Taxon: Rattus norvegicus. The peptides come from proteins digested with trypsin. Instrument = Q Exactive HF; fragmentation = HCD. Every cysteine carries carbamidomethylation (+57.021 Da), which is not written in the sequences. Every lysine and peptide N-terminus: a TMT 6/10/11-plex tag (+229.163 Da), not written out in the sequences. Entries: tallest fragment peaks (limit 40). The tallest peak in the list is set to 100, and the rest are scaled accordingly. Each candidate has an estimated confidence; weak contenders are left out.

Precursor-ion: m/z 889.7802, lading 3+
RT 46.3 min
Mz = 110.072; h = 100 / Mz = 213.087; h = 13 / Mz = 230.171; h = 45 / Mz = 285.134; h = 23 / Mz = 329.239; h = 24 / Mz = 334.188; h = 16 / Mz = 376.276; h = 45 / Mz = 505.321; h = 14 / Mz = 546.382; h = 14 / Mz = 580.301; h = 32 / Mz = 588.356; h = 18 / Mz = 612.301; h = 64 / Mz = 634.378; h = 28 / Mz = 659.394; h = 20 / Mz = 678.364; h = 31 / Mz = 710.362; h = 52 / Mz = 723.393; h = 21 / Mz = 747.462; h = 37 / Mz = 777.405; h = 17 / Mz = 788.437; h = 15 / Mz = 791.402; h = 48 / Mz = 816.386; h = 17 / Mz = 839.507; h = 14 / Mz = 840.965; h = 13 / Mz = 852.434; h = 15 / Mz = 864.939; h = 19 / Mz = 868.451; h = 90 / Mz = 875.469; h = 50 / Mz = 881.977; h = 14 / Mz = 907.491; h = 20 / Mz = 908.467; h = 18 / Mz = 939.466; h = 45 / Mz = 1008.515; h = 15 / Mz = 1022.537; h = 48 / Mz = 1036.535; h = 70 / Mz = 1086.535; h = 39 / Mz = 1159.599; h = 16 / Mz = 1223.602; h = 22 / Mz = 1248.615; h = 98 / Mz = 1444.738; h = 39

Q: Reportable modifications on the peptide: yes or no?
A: Yes - oxidation on M17.

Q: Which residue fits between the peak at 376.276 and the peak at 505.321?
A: The residue matching the gap of 129.045 is glutamate (E), residue mass 129.043.

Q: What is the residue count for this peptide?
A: Number of residues: 19.

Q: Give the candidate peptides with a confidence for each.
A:
1. VTGFLCEPDPVHFSEAM(ox)EK: 99%

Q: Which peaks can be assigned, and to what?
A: 110.072 is immonium H, 213.087 is internal PD, 230.171 is tag ion, 285.134 is internal HF, 329.239 is b(1), 334.188 is internal PVH, 376.276 is y(1), 505.321 is y(2), 580.301 is y(8)-CH4SO(2+), 588.356 is y(3)-CH4SO, 612.301 is y(8)(2+), 634.378 is b(4), 659.394 is y(4)-CH4SO, 678.364 is y(10)-CH4SO(2+), 710.362 is y(10)(2+), 723.393 is y(4), 747.462 is b(5), 788.437 is y(5)-CH4SO, 791.402 is b(12)(2+), 852.434 is y(5), 864.939 is b(13)(2+), 868.451 is precursor-CH4SO(3+), 875.469 is y(6)-CH4SO, 907.491 is b(6), 939.466 is y(6), 1022.537 is y(7)-CH4SO, 1036.535 is b(7), 1086.535 is y(7), 1159.599 is y(8)-CH4SO, 1223.602 is y(8), 1248.615 is b(9), 1444.738 is b(11)